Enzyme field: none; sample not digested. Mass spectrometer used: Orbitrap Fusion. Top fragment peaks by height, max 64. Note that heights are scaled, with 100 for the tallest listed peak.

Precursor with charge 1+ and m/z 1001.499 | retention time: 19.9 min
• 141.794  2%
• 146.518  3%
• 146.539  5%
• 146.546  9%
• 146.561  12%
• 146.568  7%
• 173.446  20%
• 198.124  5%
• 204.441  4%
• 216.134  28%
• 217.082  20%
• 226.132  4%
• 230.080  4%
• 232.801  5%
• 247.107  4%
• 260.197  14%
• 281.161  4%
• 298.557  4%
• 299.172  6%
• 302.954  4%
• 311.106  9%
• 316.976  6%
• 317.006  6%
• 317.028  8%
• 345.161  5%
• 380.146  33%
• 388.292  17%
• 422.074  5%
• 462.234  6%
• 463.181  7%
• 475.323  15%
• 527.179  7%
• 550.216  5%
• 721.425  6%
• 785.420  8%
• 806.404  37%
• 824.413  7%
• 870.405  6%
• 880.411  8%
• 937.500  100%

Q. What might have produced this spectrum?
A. SEYM[Oxidation]SKKI
Confidence: confident
Next best: -

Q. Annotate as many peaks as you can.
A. 217.082 = b2+, 260.197 = y2+, 380.146 = b3+, 388.292 = y3+, 463.181 = b4-CH4SO+, 475.323 = y4+, 527.179 = b4+, 550.216 = b5-CH4SO+, 721.425 = y6-CH4SO+, 785.420 = y6+, 806.404 = b7-CH4SO+, 870.405 = b7+, 937.500 = precursor-CH4SO+

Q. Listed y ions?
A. y2, y3, y4 and y6.

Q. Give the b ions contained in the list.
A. b2, b3, b4 and b7.

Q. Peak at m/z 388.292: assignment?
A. At m/z 388.292: y3+, corresponding to the last 3 residues (KKI), charge 1+.